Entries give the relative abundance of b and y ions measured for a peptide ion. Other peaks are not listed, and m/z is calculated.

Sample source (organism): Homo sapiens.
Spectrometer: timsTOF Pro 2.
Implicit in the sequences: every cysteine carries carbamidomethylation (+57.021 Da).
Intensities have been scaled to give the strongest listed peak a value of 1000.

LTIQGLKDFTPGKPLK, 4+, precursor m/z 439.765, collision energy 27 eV
BEGIN PEAKS
(215.139;664) <b2>
(260.197;515) <y2>
(320.213;832) <y6++>
(357.250;610) <y3>
(435.258;640) <b8++>
(485.345;457) <y4>
(513.303;279) <b5>
(542.366;385) <y5>
(559.316;43) <b10++>
(565.832;524) <y10++>
(622.374;591) <y11++>
(626.387;447) <b6>
(639.419;1000) <y6>
(650.885;539) <y12++>
(714.914;481) <y13++>
(740.466;351) <y7>
(869.509;293) <b8>
(1002.562;423) <y9>
(1016.578;236) <b9>
(1130.657;476) <y10>
END PEAKS

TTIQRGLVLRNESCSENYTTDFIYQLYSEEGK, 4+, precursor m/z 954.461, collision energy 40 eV
BEGIN PEAKS
(204.134;462) <y2>
(462.219;398) <y4>
(549.251;562) <y5>
(558.764;521) <y9++>
(569.856;760) <b10++>
(615.306;485) <y10++>
(691.399;251) <b12++>
(712.315;310) <y6>
(770.452;661) <b7>
(796.878;550) <y13++>
(814.930;503) <b14++>
(825.399;790) <y7>
(922.968;702) <b16++>
(953.457;556) <y8>
(979.989;591) <b17++>
(982.604;181) <b9>
(1061.521;503) <b18++>
(1112.045;1000) <b19++>
(1116.521;1000) <y9>
(1162.569;363) <b20++>
(1220.082;731) <b21++>
(1229.605;333) <y10>
(1293.616;474) <b22++>
(1350.158;731) <b23++>
(1376.673;433) <y11>
(1491.700;234) <y12>
END PEAKS

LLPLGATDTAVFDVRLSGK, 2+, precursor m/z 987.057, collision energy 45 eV
BEGIN PEAKS
(437.312;884) <b4>
(560.352;248) <y5>
(659.420;620) <y6>
(666.419;331) <b7>
(781.445;264) <b8>
(921.515;851) <y8>
(953.530;620) <b10>
(1052.599;248) <b11>
(1091.621;703) <y10>
(1192.668;752) <y11>
(1307.695;455) <y12>
(1314.694;620) <b13>
(1479.780;686) <y14>
(1536.802;1000) <y15>
END PEAKS